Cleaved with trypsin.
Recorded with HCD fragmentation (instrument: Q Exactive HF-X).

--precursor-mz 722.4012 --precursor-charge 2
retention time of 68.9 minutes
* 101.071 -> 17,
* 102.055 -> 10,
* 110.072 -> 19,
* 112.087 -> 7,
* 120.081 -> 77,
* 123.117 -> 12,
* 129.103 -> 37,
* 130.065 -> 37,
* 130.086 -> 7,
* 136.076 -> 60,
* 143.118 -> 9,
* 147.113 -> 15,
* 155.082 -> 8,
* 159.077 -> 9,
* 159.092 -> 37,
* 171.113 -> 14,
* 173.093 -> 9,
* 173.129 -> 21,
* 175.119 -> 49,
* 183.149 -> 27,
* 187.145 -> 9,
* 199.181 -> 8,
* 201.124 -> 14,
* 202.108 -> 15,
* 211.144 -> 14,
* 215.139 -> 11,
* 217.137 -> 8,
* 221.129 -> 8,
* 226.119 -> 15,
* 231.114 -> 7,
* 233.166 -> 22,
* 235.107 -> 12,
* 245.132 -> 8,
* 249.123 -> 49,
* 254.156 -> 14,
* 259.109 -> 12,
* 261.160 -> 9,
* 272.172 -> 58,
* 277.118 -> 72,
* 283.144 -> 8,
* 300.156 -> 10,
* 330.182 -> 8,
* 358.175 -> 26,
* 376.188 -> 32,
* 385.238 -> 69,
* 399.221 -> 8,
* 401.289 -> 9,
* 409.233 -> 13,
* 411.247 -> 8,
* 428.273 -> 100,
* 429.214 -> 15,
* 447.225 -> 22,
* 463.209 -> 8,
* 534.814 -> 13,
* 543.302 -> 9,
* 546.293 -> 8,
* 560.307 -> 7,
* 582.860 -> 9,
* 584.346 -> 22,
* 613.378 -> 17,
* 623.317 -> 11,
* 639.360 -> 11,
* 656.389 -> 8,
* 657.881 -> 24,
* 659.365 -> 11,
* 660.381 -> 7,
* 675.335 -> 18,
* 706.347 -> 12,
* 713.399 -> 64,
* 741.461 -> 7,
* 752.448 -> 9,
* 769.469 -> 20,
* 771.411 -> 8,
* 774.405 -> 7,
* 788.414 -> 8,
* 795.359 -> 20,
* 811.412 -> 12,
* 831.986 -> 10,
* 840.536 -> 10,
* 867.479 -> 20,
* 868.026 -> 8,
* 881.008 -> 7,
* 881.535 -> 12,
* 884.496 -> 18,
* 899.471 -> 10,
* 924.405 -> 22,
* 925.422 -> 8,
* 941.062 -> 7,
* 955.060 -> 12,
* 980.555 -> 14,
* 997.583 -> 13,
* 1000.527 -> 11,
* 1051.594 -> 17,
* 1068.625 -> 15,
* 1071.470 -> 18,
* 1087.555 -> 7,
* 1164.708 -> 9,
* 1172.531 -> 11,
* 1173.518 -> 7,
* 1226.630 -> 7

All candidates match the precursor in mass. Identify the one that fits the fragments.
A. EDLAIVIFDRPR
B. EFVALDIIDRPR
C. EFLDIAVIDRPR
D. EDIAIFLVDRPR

(B)

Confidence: 99%
Assigned peaks:
mz,ion
428.273,y3+
120.081,immonium F
277.118,b2+
385.238,y6++
713.399,prec-H2O++
272.172,y2+
175.119,y1+
249.123,a2+
376.188,b3+
358.175,b3-H2O+
657.881,y11++
584.346,y10++
447.225,b4+
769.469,y6+
884.496,y7+
675.335,b6+
1051.594,y9-NH3+
1068.625,y9+
429.214,b4-H2O+
171.113,int(VA)
980.555,y8-NH3+
534.814,y9++
997.583,y8+
259.109,b2-H2O+
639.360,y5-NH3+
102.055,a1+
300.156,int(ALD)
143.118,int(VA-CO)
543.302,y4+
752.448,y6-NH3+
411.247,y3-NH3+
656.389,y5+
788.414,b7+
112.087,immonium R-NH3
560.307,b5+